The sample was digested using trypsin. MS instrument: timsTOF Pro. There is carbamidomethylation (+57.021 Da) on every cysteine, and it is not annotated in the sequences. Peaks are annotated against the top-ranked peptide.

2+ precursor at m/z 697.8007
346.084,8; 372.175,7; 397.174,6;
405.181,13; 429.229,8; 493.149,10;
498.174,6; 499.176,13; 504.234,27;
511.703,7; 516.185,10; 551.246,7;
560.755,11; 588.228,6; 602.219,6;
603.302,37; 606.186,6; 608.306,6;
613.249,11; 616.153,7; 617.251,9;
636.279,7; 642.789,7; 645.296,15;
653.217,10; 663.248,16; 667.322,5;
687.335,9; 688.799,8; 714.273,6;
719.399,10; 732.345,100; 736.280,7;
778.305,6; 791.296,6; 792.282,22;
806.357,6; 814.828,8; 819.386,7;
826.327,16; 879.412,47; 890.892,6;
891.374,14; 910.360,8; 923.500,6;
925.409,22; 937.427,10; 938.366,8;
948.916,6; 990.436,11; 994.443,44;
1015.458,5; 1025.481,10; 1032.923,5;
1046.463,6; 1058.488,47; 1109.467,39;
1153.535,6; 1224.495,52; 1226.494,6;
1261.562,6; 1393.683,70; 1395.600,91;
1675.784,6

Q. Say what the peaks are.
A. int(DDD) at 346.084 | int(DDDF) at 493.149 | b(5)-H2O at 498.174 | y(4) at 504.234 | b(5) at 516.185 | y(5) at 603.302 | b(6) at 663.248 | prec-H2O^2+ at 688.799 | y(6) at 732.345 | y(7) at 879.412 | b(8) at 891.374 | b(9) at 990.436 | y(8) at 994.443 | y(9) at 1109.467 | y(10) at 1224.495

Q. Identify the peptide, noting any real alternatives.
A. GLDDDFEVVDDR
Confidence: high, 99%

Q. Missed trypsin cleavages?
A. None were missed.

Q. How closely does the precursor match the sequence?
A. From the calculated m/z, 697.8072, an error of -9.2 ppm follows.

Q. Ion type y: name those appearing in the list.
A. y4, y5, y6, y7, y8, y9 and y10.